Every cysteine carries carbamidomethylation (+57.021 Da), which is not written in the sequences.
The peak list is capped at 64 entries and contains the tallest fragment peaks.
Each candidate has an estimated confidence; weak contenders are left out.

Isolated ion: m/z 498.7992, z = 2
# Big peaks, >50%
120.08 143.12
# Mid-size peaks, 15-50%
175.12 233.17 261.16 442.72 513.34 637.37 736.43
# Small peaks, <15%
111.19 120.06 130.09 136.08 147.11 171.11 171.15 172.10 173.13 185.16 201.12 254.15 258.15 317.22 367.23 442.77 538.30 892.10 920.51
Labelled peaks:
mz,ion
175.12,y_1 +R
538.30,y_4 +SLY
637.37,y_5 +V
736.43,y_6 +V
261.16,b_2 +FL
233.17,a_2
173.13,internal SL-CO
201.12,internal SL
120.08,F immonium
136.08,Y immonium
Suggested sequence: FLVVSLYR (98%)
Mods: none; Precursor mass error: +3.5 ppm; Share of listed intensity explained: 49%; Backbone bonds with an ion: 4 of 7; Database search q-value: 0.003; Protein: Sugar (Glycoside-Pentoside-Hexuronide) transporter (HMPREF9195_01025, A0AA87NN01); Location: 498-505; Residues the ladder does not order: F1-L2, S5-Y7

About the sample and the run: Recorded for this sample: material: cell pellet. The protease here was trypsin. Spectra were acquired on Q Exactive.